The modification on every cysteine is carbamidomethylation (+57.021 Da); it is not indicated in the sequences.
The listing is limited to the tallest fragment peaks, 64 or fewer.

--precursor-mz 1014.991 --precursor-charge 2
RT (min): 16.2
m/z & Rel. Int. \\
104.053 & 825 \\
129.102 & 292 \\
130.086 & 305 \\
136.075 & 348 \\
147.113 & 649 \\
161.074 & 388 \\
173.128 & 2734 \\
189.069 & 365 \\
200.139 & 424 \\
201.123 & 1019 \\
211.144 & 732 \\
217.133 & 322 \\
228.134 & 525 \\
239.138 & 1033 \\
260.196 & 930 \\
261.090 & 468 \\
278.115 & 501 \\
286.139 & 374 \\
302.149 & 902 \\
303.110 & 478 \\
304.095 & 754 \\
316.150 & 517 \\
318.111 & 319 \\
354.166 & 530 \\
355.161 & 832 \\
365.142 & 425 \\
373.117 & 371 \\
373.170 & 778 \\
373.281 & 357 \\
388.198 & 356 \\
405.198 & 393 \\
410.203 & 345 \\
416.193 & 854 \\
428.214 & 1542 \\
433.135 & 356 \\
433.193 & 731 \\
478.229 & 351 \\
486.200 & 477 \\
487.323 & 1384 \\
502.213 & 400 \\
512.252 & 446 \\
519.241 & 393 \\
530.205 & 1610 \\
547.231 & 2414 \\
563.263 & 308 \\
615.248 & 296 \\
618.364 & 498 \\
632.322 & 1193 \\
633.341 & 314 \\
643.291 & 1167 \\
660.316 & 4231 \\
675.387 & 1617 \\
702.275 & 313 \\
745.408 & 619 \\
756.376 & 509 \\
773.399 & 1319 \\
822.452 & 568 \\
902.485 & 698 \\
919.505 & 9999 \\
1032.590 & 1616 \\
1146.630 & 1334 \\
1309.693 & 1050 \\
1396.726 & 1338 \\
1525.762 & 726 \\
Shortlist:
1) SLDGMESYNLPFGMNIIK	99%
Modified residues: none
Monoisotopic mass: 2027.9696 Da
Matched intensity: 78%
Residues whose order the peaks leave open: S1-L2
Peak identities:
- y1, 147.113
- y2, 260.196
- y3, 373.281
- y4, 487.323
- y5, 618.364
- y6, 675.387
- y7, 822.452
- y8, 919.505
- y9, 1032.590
- y10, 1146.630
- y11, 1309.693
- y12, 1396.726
- y13, 1525.762
- b2, 201.123
- b3, 316.150
- b4, 373.170
- y1-H2O, 129.102
- y1-NH3, 130.086
- y8-NH3, 902.485
- b4-H2O, 355.161
- b5-H2O, 486.200
- b6-H2O, 615.248
- b7-H2O, 702.275
- a2, 173.128
- int GM-CO, 161.074
- int GM, 189.069
- int NL-CO, 200.139
- int LP, 211.144
- int NL, 228.134
- int ME, 261.090
- int YN, 278.115
- int LDG, 286.139
- int PFG, 302.149
- int GMN, 303.110
- int DGM, 304.095
- int GME, 318.111
- int SYN, 365.142
- int GMNI, 416.193
- int DGME, 433.135
- int PFGM, 433.193
- int SYNL, 478.229
- int PFGMN, 547.231
- int PFGMNI, 660.316
- immonium M, 104.053
- immonium Y, 136.075

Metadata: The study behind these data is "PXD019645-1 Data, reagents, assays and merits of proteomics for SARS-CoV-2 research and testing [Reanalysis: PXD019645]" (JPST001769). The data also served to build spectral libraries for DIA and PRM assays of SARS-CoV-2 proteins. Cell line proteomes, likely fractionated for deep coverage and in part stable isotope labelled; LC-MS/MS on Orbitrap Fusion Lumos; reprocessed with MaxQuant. Peptides were generated by digestion with trypsin. The mass spectrometer used for acquisition was Orbitrap Fusion Lumos.